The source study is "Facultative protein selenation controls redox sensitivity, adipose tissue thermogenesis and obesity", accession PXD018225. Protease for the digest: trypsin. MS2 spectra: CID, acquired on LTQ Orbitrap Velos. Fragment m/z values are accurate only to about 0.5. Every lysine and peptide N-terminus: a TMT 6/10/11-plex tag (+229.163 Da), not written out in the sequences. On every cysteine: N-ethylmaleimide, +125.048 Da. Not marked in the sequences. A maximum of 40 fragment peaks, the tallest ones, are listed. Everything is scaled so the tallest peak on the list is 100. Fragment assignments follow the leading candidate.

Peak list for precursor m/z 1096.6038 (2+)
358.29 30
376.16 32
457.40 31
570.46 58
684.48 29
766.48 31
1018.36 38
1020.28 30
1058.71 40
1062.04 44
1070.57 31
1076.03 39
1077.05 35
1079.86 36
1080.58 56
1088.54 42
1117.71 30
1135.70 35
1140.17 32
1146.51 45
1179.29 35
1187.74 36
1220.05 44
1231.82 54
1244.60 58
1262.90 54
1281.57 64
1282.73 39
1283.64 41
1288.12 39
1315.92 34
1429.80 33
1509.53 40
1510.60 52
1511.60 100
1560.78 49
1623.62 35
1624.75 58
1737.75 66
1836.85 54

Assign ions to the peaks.
  358.29 b1
  376.16 y1
  457.40 b2
  570.46 b3
  1058.71 b6
  1117.71 y7-NH3
  1281.57 y8
  1282.73 y8 isotope
  1509.53 y9

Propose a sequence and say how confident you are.
QVLLCFQQLMEEK, confident